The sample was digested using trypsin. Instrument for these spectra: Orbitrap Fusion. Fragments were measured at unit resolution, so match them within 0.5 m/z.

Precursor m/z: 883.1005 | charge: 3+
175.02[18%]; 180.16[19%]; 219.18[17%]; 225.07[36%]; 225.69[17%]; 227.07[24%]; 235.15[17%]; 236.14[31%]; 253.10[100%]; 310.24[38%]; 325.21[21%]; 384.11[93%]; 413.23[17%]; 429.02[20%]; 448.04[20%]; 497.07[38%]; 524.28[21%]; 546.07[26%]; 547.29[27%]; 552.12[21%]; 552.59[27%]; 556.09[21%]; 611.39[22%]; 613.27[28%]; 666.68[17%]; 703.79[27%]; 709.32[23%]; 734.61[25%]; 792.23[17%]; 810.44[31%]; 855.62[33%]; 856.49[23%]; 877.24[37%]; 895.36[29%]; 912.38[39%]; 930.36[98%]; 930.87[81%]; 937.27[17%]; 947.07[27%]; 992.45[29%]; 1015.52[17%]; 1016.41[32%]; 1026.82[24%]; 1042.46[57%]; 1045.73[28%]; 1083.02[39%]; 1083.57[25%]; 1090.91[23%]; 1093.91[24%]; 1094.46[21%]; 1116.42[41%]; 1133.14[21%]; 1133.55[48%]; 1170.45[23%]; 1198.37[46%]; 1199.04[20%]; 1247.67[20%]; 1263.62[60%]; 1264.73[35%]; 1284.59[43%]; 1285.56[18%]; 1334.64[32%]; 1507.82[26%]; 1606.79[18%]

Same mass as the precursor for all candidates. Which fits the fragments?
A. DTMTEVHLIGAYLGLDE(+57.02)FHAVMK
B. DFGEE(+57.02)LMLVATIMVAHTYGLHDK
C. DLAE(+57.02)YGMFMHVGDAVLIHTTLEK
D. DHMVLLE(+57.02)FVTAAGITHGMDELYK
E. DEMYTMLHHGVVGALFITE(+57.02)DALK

It is D, DHMVLLE(+57.02)FVTAAGITHGMDELYK. How many b and y ions match? 3 for A, 4 for B, 0 for C, 20 for D and 1 for E.

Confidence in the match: high, 90%
Labelled peaks: 225.07 [a2] | 235.15 [b2-H2O] | 253.10 [b2] | 310.24 [y2] | 384.11 [b3] | 547.29 [y9^2+] | 703.79 [y13^2+] | 709.32 [b6] | 895.36 [b7] | 992.45 [y8] | 1026.82 [y18^2+] | 1042.46 [b8] | 1083.02 [y19^2+] | 1198.37 [y21^2+] | 1263.62 [y11] | 1264.73 [y11 isotope] | 1334.64 [y12]